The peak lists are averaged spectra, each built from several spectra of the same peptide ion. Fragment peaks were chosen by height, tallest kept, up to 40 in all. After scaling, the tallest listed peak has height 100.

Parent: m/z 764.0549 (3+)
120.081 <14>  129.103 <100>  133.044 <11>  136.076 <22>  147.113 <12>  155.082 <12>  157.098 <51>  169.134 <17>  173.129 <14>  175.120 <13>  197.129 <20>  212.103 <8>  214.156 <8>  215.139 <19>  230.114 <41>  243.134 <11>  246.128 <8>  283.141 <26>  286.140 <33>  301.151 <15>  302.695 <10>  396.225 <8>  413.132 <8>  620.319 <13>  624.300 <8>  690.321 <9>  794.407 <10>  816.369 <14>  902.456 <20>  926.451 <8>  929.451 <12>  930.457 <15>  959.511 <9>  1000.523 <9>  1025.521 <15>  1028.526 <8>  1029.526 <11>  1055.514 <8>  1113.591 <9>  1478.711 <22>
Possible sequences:
1) GVELATQIPVYDKWHVSANY [60%]
Peak annotations: y6 = 690.321; y12 = 1478.711; b2 = 157.098; b3 = 286.140; y15-NH3(2+) = 902.456; a2 = 129.103; internal-ATQ-H2O = 283.141; internal-ATQ = 301.151; immonium Y = 136.076

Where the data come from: The sample material stems from Escherichia coli. The fragments were produced by HCD.